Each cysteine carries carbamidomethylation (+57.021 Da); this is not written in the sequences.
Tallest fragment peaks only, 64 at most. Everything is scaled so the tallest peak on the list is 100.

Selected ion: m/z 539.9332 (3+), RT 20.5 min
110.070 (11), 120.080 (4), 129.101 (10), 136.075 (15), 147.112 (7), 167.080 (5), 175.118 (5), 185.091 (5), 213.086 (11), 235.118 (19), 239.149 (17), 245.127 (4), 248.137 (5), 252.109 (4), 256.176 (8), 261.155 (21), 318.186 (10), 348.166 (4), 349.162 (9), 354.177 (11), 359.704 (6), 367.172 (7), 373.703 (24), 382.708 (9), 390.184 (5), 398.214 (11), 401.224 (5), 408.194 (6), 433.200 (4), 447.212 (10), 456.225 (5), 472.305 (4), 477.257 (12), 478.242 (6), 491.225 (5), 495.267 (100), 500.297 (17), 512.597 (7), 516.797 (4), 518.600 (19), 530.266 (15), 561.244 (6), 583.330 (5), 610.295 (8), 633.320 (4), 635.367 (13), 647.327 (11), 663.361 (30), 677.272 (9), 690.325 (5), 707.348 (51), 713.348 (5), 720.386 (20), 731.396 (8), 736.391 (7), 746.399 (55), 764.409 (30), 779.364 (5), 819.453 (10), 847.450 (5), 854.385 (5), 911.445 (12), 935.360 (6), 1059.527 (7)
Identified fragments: 147.112 [y1 +K], 261.155 [y2 +N], 398.214 [y3 +H], 495.267 [y4 +P], 248.137 [y4^2], 610.295 [y5 +D], 707.348 [y6 +P], 354.177 [y6^2], 854.385 [y7 +M[Oxidation]], 256.176 [b2 +VR], 500.297 [b4 +PF], 663.361 [b5 +Y], 764.409 [b6 +T], 382.708 [b6^2], 911.445 [b7 +M[Oxidation]], 456.225 [b7^2], 129.101 [y1-18], 477.257 [y4-18], 478.242 [y4-17], 690.325 [y6-17], 239.149 [b2-17], 120.080 [b2-17^2], 746.399 [b6-18], 373.703 [b6-18^2], 847.450 [b7-64], 1059.527 [b9-64], 472.305 [a4], 635.367 [a5], 518.600 [prec-64^3], 185.091 [internal PD-28], 213.086 [internal PD], 235.118 [internal PH], 245.127 [internal PF], 252.109 [internal HN], 349.162 [internal PHN], 408.194 [internal PFY], 561.244 [internal PDPHN], 110.070 [immonium H], 136.075 [immonium Y]
ID: VRPFYTM[Oxidation]PDPHNK, secure
Theoretical neutral mass: 1616.7769 Da | Backbone bonds with an ion: 10 of 12 | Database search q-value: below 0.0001 | Measured neutral mass: 1616.778 Da

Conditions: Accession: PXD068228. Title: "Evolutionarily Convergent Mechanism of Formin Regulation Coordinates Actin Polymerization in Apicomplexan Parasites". Sample organism: Toxoplasma gondii ME49. The sample: strain: ME49; extract: in-gel tryptic digest. Digested with trypsin. Instrument: Orbitrap Eclipse.